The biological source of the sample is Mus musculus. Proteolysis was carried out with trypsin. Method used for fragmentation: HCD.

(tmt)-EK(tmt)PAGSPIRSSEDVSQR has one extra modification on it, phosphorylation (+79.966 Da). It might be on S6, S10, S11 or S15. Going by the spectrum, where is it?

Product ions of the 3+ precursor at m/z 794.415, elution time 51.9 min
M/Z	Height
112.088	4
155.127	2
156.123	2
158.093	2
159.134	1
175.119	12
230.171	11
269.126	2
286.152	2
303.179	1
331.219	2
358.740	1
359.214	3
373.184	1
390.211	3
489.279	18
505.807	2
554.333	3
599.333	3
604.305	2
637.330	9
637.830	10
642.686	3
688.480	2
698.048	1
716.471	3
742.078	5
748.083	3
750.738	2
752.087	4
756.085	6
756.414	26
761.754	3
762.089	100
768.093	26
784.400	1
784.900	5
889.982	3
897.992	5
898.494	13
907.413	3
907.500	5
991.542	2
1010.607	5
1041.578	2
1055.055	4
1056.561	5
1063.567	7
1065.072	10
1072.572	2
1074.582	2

y_11++ at 637.330 and y_8 at 907.413: consistent with S6, not with S10. A fit to y_11++ at 637.330 and y_8 at 907.413 is obtained with S6 and not with S11. What is seen for y_4 at 489.279, y_11++ at 637.330 and y_8 at 907.413 fits S6 and does not fit S15. The modification sits at S6, so the peptide is (tmt)-EK(tmt)PAGS(ph)PIRSSEDVSQR.

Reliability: high
Peaks accounted for: 175.119 y_1, 303.179 y_2, 390.211 y_3, 489.279 y_4, 604.305 y_5, 907.413 y_8, 637.330 y_11++, 359.214 b_1, 716.471 b_2, 358.740 b_2++, 158.093 y_1-NH3, 286.152 y_2-NH3, 373.184 y_3-NH3, 784.400 y_15-H3PO4++, 1010.607 b_6-H3PO4, 505.807 b_6-H3PO4++, 554.333 b_7-H3PO4++, 897.992 b_13-H3PO4++, 331.219 a_1, 688.480 a_2, 761.754 prec-H3PO4+++, 112.088 Imm-R-NH3, 230.171 cleaved tag, 637.830 y_11++ M+1